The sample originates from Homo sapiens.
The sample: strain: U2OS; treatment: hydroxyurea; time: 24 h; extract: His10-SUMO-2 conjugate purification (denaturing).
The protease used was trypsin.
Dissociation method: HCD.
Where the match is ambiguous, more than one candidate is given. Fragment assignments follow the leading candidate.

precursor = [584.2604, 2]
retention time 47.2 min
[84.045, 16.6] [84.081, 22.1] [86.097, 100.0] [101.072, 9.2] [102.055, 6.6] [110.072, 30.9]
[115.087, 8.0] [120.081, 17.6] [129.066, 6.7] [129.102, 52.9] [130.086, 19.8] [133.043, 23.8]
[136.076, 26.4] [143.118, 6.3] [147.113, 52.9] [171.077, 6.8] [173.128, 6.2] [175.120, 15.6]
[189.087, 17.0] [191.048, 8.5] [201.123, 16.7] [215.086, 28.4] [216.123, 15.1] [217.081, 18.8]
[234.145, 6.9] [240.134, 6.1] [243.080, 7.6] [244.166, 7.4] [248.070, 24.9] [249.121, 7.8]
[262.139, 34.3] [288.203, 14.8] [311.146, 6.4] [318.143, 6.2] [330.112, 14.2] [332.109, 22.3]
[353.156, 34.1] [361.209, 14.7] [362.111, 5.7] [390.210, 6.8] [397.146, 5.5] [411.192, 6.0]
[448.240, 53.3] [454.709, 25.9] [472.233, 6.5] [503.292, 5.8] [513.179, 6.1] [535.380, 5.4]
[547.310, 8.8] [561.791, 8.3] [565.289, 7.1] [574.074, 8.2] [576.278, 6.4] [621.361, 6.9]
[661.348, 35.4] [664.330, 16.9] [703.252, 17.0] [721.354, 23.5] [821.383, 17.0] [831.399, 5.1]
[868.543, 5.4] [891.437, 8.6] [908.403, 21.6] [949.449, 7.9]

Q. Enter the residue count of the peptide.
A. Residue count: 10.

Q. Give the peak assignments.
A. 147.113 is y1, 262.139 is y2, 361.209 is y3, 448.240 is y4, 547.310 is y5, 661.348 is y6, 821.383 is y7, 411.192 is y7++, 908.403 is y8, 454.709 is y8++, 129.102 is y1-H2O, 130.086 is y1-NH3, 703.252 is b6-NH3, 133.043 is a1, 362.111 is SC(+57.02)N internal, 84.081 is immonium K-NH3

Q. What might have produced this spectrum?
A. C(+57.02)VSC(+57.02)NVSVDK, 99%

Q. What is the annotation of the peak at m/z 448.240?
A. The peak at m/z 448.240 is y4: the last 4 residues (SVDK), charge 1+.